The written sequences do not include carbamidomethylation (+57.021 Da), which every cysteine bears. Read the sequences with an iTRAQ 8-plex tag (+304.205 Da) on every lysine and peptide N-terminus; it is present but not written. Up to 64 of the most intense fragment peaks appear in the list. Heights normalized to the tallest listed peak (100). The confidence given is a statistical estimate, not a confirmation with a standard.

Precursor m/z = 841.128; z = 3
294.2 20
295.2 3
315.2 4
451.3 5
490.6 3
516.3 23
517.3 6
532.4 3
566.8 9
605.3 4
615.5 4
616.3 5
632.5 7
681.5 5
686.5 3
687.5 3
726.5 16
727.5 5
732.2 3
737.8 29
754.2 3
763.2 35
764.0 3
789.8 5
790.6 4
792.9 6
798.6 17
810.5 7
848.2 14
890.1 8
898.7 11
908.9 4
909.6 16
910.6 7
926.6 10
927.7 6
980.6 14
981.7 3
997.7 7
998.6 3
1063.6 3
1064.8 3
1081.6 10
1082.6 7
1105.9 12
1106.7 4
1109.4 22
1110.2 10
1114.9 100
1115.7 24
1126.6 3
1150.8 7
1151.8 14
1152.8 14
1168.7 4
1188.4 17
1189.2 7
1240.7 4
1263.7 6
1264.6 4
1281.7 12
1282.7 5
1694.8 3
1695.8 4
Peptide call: NLDYVATSINEAVTKFQ
Probability: 0.99
Other candidates: -
Molecular formula: C99[13C]14H181N27[15N]2O35; Share of listed intensity explained: 60%; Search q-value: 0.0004; Protein match: Aspartate aminotransferase, cytoplasmic (Got1, P13221); Position in protein: 397-413; Precursor neutral mass: 2520.362 Da; Residues whose order the peaks leave open: N1-L2, D3-V5
Explained peaks: 1114.9 (b15++), 763.2 (b11++), 294.2 (y2+), 798.6 (b12++), 1188.4 (b16++), 909.6 (b5+), 726.5 (y3+), 848.2 (b13++), 980.6 (b6+), 1105.9 (b15-H2O++), 1281.7 (b9+), 898.7 (b14++), 926.6 (y5+), 1081.6 (b7+), 632.5 (b9-H2O++), 997.7 (y6+), 1082.6 (b7+ M+1), 910.6 (b5+ M+1), 1263.7 (b9-H2O+), 927.7 (y5+ M+1), 1282.7 (b9+ M+1), 727.5 (y3+ M+1), 1264.6 (b9-H2O+ M+1), 1168.7 (b8+), 1240.7 (y8+), 1695.8 (b13+ M+1), 1694.8 (b13+), 1063.6 (b7-H2O+), 1126.6 (y7+), 998.6 (y6+ M+1), 981.7 (b6+ M+1), 532.4 (b2+)

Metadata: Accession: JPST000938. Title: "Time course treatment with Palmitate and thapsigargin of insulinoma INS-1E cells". Organism of origin: Rattus rattus. Proteolysis: trypsin. These are CID spectra acquired on LTQ Orbitrap Velos. Fragment tolerance: 0.5 m/z.